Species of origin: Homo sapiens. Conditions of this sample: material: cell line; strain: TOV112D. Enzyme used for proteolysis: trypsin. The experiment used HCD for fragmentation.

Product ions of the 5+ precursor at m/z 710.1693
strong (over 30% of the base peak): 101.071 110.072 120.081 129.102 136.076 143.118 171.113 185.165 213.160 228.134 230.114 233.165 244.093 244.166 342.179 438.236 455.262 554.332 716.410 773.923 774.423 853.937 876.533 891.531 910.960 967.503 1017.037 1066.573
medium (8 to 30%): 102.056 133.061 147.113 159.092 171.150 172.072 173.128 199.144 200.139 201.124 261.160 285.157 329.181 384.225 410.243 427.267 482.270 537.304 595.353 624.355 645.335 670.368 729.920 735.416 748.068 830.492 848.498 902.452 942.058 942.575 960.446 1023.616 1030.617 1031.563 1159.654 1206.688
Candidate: AVGNIVTGTDEQTQVVLNC[+57.0215]DALSHFPALLTHPK picked at isotope +1 - strong, 85% / anything else - very weak, 15%
Modifications: carbamidomethylation on C19
Molecular formula: C155H249N43O50S
Calculated monoisotopic mass: 3544.7984 Da
Explained intensity: 73%
Bond coverage: 18 of 32
Organism: Homo sapiens
What each peak is:
101.071 imm(Q)
102.056 imm(E)
110.072 imm(H)
120.081 imm(F)
129.102 y1-H2O
143.118 a2
147.113 y1
171.113 b2
171.150 int(VV-CO)
172.072 int(GN)
173.128 int(VT-CO)
185.165 int(IV-CO)
199.144 int(VV)
200.139 a3
201.124 int(VT)
213.160 int(IV)
228.134 b3
230.114 int(QT)
244.166 y2
285.157 int(GNI)
329.181 int(TQV)
342.179 b4
384.225 int(VGNI)
427.267 a5
438.236 b5-NH3
455.262 b5
482.270 y4
537.304 b6-NH3
554.332 b6
595.353 y5
624.355 y11^2
645.335 y17^3
716.410 y13^2
773.923 y14^2
774.423 y14^2 iso1
853.937 y15^2
876.533 y8
902.452 y16-NH3^2
910.960 y16^2
967.503 y17^2
1017.037 y18^2
1066.573 y19^2